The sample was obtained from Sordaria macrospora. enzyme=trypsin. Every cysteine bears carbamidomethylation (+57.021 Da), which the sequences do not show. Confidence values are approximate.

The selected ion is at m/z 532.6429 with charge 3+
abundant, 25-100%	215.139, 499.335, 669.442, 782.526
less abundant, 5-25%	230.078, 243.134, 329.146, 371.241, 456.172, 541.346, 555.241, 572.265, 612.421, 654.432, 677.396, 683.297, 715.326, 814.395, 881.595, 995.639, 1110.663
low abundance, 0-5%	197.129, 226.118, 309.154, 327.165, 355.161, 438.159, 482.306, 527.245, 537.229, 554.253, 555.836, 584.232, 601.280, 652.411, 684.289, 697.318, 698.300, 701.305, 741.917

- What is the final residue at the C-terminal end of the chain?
  Lysine (K)

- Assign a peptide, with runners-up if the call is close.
  IEGSVDNVIGLPVRK (prob. 0.99)

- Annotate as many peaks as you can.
  197.13 = int(PV), 215.14 = a2, 230.08 = int(DN), 243.13 = b2, 329.15 = int(VDN), 482.31 = y4-NH3, 499.34 = y4, 555.84 = y10 2+, 601.28 = b6, 612.42 = y5, 652.41 = y6-NH3, 669.44 = y6, 677.40 = y13 2+, 697.32 = b7-H2O, 698.30 = b7-NH3, 715.33 = b7, 741.92 = y14 2+, 782.53 = y7, 814.40 = b8, 881.60 = y8, 995.64 = y9, 1110.66 = y10

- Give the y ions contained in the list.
  y4, y5, y6, y7, y8, y9, y10, y13 and y14.

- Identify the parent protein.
  Maf-like protein (SMACR_02861, A0A8S8ZX43), residues 243 to 257.

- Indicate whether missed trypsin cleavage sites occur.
  The number of missed sites is 1: after R14.